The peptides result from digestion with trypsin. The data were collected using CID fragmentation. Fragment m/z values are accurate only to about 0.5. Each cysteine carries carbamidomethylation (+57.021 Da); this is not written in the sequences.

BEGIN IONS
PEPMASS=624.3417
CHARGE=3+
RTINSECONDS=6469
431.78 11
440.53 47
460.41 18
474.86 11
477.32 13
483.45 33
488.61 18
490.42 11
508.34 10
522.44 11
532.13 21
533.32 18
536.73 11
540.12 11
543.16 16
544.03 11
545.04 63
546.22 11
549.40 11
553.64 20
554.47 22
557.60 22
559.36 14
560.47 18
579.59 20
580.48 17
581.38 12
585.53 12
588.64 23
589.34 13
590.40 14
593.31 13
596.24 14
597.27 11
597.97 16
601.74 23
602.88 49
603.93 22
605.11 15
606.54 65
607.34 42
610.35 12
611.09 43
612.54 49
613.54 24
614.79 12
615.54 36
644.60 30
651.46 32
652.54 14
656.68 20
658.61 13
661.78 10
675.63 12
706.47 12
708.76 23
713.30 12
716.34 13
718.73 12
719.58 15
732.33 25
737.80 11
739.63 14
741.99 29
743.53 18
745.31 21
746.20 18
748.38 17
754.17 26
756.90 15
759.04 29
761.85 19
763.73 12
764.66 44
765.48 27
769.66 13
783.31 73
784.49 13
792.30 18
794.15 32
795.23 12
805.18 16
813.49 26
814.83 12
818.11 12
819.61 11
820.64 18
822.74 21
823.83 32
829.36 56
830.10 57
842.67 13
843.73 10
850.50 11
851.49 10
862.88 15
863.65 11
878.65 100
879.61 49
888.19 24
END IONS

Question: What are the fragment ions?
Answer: y7 878.65 | b7 783.31 | y9(2+) 545.04 | y7+i 879.61 | y6 764.66 | b11(2+) 611.09 | y5 651.46 | y5+i 652.54 | b7+i 784.49 | b12(2+) 675.63 | y4 522.44

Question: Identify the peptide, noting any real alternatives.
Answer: VHTIMSNPLNIELYVK (99%)

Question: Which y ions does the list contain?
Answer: y4, y5, y6, y7 and y9.